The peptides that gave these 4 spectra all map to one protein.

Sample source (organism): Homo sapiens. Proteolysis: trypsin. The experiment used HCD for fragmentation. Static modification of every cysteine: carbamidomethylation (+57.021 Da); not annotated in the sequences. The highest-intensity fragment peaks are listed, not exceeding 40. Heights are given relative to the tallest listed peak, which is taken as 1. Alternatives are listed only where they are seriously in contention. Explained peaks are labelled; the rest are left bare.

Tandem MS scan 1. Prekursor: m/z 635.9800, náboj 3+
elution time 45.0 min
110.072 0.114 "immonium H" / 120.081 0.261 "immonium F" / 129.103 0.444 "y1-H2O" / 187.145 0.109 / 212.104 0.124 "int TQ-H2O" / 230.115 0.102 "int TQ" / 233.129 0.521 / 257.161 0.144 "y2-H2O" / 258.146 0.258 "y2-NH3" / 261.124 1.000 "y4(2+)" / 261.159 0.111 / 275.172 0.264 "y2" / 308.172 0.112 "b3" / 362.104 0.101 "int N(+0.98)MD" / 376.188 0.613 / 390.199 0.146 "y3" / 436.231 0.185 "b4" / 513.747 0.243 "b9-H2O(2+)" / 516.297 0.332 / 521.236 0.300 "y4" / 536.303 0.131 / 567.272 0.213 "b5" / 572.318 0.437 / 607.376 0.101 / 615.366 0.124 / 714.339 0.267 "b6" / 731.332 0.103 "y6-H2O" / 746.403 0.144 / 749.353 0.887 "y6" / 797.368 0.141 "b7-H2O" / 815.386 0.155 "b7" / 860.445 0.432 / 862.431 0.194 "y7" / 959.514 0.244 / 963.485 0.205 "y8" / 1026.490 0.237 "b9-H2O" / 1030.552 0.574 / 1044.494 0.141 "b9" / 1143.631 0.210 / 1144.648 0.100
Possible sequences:
  VAHQMFTQTLLN(+0.98)MDQK, almost certain

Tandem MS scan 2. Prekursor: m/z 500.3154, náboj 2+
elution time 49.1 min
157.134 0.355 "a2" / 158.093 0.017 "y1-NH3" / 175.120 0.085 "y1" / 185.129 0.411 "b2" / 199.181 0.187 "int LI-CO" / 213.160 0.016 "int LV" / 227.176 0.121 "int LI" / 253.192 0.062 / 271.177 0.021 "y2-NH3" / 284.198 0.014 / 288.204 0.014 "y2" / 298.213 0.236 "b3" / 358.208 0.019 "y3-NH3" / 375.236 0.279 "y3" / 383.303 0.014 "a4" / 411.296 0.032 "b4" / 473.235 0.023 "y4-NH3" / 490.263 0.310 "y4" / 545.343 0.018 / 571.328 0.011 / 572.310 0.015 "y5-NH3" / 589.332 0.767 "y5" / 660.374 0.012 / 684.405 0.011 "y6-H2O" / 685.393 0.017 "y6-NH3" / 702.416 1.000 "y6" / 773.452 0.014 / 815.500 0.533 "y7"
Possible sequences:
  ALILVDSLR, almost certain

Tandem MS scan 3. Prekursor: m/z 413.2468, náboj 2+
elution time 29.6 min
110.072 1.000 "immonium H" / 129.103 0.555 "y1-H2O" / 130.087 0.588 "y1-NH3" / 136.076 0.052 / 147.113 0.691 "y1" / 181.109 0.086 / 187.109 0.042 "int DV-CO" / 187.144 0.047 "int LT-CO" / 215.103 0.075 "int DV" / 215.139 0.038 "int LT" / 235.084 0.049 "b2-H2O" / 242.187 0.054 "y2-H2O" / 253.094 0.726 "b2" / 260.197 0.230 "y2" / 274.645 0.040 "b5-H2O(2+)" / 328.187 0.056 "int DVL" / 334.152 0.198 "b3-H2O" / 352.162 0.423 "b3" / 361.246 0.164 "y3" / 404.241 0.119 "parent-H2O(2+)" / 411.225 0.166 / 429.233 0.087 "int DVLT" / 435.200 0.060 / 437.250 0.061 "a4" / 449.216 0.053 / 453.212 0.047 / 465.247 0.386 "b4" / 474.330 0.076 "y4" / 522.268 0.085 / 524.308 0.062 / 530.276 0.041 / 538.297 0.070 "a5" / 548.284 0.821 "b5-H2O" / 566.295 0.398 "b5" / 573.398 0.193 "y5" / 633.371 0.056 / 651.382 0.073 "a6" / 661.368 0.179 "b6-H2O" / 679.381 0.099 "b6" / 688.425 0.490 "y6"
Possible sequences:
  HDVLTLK, almost certain

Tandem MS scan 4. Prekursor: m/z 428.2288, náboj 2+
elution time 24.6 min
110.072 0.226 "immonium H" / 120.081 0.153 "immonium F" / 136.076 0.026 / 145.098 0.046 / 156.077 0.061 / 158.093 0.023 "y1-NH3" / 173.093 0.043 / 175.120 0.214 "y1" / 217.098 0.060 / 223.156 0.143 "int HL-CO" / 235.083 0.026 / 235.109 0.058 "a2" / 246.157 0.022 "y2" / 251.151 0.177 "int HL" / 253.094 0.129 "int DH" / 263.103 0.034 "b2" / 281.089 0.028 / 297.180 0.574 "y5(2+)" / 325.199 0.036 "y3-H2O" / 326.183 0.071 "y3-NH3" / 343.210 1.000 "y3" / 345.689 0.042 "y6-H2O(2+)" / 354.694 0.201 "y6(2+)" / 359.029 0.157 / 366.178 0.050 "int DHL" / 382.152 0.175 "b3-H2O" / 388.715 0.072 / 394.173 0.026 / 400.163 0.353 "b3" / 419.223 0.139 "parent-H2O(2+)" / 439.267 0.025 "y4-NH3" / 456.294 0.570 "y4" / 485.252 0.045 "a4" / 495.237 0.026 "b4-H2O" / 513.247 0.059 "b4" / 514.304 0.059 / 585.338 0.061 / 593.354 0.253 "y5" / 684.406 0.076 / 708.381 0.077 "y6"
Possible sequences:
  FDHLPAR, almost certain

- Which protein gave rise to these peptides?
  Caspase-5 (CASP5, P51878).

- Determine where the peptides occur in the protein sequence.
  HDVLTLK (90-96), ALILVDSLR (112-120), VAHQMFTQTLLNMDQK (124-139), FDHLPAR (203-209).

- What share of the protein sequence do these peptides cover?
  Of the 434 residues in the protein, the peptides cover 39, or 9%.